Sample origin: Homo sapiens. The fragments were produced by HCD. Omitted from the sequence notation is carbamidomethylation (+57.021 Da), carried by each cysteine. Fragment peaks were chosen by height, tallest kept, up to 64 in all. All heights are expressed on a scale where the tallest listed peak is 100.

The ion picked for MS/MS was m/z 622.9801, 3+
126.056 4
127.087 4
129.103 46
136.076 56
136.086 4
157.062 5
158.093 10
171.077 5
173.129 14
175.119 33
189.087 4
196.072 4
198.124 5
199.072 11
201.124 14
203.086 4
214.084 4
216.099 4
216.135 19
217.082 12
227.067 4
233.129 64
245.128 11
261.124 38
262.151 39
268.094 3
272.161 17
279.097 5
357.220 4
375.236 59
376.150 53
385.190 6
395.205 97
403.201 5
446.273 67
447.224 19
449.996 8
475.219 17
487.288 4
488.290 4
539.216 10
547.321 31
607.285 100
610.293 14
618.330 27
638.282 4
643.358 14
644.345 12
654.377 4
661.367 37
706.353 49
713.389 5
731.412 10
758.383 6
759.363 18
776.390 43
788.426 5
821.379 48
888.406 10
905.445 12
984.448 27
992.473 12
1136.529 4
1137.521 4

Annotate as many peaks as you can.
y1 +R = 175.119 | y2 +S = 262.151 | y3 +L = 375.236 | y4 +A = 446.273 | y5 +T = 547.321 | y6 +N = 661.367 | y7 +D = 776.390 | y9 +SE = 992.473 | y11 +GS = 1136.529 | b6 = 618.330 | b7 +L = 731.412 | y1-NH3 = 158.093 | y2-NH3 = 245.128 | y6-H2O = 643.358 | y7-H2O = 758.383 | y7-NH3 = 759.363 | y8-NH3 = 888.406 | internal SLA = 272.161

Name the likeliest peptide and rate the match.
AKSLAM(+15.99)LGSSEDNTALSR
ID confidence: confident

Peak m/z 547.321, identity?
The peak at m/z 547.321 belongs to y5, i.e. the last 5 residues (TALSR), charge 1+.